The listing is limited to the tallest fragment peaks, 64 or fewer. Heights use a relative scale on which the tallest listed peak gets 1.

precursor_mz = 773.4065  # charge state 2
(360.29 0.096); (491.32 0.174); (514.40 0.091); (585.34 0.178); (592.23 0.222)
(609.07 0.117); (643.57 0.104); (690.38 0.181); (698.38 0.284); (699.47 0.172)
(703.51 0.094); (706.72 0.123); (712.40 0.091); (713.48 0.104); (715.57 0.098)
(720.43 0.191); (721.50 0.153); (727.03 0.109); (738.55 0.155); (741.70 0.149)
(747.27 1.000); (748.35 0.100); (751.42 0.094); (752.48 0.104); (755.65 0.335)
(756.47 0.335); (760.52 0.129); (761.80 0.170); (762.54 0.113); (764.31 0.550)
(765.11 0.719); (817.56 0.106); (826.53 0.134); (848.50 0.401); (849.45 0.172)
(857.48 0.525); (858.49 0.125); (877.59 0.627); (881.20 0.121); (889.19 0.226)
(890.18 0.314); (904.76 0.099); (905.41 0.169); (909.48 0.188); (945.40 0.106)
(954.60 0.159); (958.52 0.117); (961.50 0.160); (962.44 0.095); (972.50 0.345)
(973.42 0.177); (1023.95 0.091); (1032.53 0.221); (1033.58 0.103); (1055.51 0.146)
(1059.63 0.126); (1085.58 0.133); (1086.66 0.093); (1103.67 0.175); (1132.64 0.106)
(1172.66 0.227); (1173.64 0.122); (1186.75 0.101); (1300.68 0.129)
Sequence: SEIIAAIQQTMNAR
Confidence in the match: 0.99
Molecular formula: C64H112N20O22S
Calculated mass: 1544.7981 Da
Mass error: +0.2 ppm
Share of listed intensity explained: 31%
Cleavages seen: 10 of 13
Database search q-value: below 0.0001
Observed mass: 1544.798 Da
What each peak is:
- prec-H2O 2+, 764.31
- y7, 848.50
- b7, 698.38
- y5, 592.23
- y9, 1032.53
- y6, 720.43
- b6, 585.34
- y10, 1103.67
- y4, 491.32
- y7 13C, 849.45
- y8, 961.50
- b9, 954.60
- b8, 826.53
- y10-H2O, 1085.58
- b12, 1300.68
- y11 2+, 609.07
- y9 13C, 1033.58
- b11, 1186.75
- y3, 360.29
- y8 13C, 962.44
- y10-H2O 13C, 1086.66
- b5, 514.40

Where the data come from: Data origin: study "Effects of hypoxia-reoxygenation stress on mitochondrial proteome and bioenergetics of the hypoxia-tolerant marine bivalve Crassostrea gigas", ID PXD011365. The specimen is from Magallana gigas. Sample details: material: gill mitochondria; extract: phosphoprotein-enriched mitochondrial proteins. The proteins were cleaved with trypsin. Expect fragment mass errors of up to 0.5 m/z.